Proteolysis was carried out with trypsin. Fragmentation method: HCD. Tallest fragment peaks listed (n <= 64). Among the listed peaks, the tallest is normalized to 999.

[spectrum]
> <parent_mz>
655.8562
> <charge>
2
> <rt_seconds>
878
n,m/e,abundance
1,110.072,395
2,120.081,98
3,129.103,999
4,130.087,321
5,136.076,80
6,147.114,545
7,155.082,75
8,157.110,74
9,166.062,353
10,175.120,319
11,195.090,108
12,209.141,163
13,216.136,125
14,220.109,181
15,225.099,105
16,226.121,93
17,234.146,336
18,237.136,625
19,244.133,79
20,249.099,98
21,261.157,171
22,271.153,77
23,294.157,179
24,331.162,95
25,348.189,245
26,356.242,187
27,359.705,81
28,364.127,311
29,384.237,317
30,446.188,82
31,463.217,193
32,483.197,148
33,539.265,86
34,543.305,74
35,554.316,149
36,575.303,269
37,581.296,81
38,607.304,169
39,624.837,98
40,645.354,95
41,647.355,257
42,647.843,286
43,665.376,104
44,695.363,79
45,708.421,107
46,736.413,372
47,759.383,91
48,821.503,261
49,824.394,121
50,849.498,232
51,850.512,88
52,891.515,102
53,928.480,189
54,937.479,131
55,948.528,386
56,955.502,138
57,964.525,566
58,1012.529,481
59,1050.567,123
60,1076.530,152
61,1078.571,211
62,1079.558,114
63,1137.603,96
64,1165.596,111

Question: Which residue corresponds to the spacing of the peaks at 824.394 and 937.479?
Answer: The gap amounts to 113.085; the matching residue is leucine or isoleucine (L/I) at residue mass 113.084.

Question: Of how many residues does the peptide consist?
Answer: 12 residues.

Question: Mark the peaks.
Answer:
mz,ion
147.11,y1
261.16,y2
216.14,b2
539.27,b5
824.39,b8
937.48,b9
1050.57,b10
129.10,y1-H2O
130.09,y1-NH3
244.13,y2-NH3
891.52,y8-H2O
294.16,internal-HGV
110.07,immonium H

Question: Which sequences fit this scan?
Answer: SKADHGVELLNK
How sure: 99%

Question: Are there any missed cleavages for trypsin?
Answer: Yes; the enzyme missed 1, after K2.

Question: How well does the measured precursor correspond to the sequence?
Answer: The computed m/z is 655.8568; the error is therefore -0.9 ppm.

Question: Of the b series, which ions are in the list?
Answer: b2, b5, b8, b9 and b10.